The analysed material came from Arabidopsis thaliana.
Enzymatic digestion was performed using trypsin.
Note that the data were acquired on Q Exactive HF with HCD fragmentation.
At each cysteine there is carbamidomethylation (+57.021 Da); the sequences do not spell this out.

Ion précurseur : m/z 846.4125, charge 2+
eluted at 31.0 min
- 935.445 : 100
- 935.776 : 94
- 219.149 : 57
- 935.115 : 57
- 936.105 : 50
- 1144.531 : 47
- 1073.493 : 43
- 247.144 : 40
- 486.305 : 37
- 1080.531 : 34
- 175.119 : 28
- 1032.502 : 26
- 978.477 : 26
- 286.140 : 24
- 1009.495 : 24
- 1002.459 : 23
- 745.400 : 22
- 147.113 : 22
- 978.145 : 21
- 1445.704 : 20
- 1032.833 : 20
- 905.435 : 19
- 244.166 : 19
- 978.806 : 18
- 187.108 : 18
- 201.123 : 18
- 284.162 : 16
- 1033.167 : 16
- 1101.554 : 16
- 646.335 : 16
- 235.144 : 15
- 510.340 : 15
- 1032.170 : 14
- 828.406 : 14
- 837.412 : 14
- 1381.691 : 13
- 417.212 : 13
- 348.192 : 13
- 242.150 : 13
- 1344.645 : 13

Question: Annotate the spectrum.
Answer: y1 (147.113); a2 (219.149); b2 (247.144); b3 (348.192); b4-H2O (417.212); y4 (510.340); p-H2O++ (837.412); y8 (1002.459); y9-CH4SO (1009.495); y9 (1073.493); y10-CH4SO (1080.531); y10 (1144.531); y12 (1344.645); y13-CH4SO (1381.691); y13 (1445.704)

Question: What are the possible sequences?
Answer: FVTSLAADM(+15.99)DDHILK, 90%